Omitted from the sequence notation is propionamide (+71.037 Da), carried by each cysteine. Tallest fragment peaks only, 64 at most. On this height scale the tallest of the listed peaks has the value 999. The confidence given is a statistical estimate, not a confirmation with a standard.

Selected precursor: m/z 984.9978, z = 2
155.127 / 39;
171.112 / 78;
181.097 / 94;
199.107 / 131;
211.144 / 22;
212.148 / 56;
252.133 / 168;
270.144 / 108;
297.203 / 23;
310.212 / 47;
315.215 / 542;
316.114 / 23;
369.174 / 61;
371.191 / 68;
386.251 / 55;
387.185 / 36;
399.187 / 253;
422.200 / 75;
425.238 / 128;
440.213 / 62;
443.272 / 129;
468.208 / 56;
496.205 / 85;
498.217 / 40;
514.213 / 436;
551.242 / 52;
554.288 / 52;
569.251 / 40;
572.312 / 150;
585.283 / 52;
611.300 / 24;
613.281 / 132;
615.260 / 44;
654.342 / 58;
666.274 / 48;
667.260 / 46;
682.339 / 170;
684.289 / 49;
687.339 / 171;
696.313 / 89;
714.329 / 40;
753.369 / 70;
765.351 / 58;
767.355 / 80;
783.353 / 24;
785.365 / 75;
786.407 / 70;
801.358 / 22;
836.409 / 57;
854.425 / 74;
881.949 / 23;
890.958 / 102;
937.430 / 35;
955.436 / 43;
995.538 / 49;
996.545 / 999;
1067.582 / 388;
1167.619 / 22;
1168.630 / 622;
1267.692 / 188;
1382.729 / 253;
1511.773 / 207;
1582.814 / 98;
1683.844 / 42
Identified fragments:
  443.27 y5
  572.31 y6 +E
  687.34 y7 +D
  786.41 y8 +V
  996.55 y10 +PL
  1067.58 y11 +A
  1168.63 y12 +T
  1267.69 y13 +V
  1382.73 y14 +D
  1511.77 y15 +E
  1582.81 y16 +A
  1683.84 y17 +T
  890.96 y18^2+ +P
  387.19 b4
  881.95 y18-H2O^2+
  369.17 b4-H2O
  440.21 b5-H2O
  684.29 b7-H2O
  783.35 b8-H2O
  955.44 b10-H2O
  211.14 PL internal
  316.11 AED internal
  554.29 PLVDE internal
Shortlist: {"STPTAEDVTAPLVDEGAPGK(+14.02)": "30%", "STPTAEDVTAPLVDE(+14.02)GAPGK": "5%"}
The peaks do not settle the modification site.
Neutral mass: 1967.981 Da

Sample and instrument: Source species: Homo sapiens. Brain homogenised, sarkosyl-insoluble fraction isolated, FASP digestion with trypsin, C18 desalting; nanoLC (120 min gradient, C18) on Q Exactive, label-free DDA with HCD. The protease used was trypsin. Fragmentation: HCD; instrument: Q Exactive HF.